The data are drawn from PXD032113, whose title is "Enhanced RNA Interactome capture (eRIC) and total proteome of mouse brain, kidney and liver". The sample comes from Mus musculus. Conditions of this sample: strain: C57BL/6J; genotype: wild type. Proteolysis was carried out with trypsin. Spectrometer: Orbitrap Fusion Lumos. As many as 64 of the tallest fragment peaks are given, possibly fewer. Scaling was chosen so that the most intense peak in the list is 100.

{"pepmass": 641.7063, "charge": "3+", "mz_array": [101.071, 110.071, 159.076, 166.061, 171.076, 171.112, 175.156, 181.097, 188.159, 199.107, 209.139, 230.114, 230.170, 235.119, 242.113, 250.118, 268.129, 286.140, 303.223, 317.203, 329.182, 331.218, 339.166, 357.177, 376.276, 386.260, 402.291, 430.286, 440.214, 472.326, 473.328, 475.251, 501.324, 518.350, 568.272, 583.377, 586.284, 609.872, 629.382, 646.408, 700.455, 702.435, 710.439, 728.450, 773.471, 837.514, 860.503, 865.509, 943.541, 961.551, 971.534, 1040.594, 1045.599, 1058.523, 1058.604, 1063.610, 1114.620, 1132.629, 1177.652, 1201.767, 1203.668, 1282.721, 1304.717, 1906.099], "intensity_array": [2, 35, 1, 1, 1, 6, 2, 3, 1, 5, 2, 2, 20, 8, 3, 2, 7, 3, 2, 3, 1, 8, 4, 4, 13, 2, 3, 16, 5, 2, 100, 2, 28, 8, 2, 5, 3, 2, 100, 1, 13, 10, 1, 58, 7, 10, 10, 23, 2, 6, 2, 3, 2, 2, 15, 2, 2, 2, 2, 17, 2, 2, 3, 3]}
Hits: {"[TMT6plex]-TVAQVHPTSATQPK[TMT6plex]": "near certain, 99%"}
Modifications: a TMT 6/10/11-plex tag on the N-terminus and a TMT 6/10/11-plex tag on K14
Share of listed intensity explained: 88%
Backbone bonds with an ion: 12 of 13
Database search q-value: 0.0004
Measured neutral mass: 1922.097 Da
Fragment ions:
- 473.328: y2
- 629.382: b4
- 728.450: b5
- 110.071: immonium H
- 501.324: b3
- 865.509: b6
- 230.170: cleaved tag
- 430.286: b2
- 1058.604: y8
- 376.276: y1
- 700.455: a5
- 702.435: y4
- 860.503: y6
- 837.514: a6
- 331.218: b1
- 235.119: internal-HP
- 268.129: internal-PTS-H2O
- 773.471: y5
- 171.112: internal-VA
- 961.551: y7
- 199.107: internal-PT
- 583.377: y3-H2O
- 357.177: internal-PTSA
- 286.140: internal-PTS
- 181.097: internal-PT-H2O
- 586.284: internal-PTSATQ
- 1304.717: b11-H2O
- 402.291: a2
- 1040.594: y8-H2O
- 230.114: internal-TQ
- 1063.610: b8
- 303.223: a1
- 1045.599: b8-H2O
- 1203.668: b10-H2O
- 1177.652: y9-H2O
- 101.071: immonium Q
- 1132.629: b9-H2O
- 943.541: y7-H2O
- 159.076: internal-SA
- 710.439: b5-H2O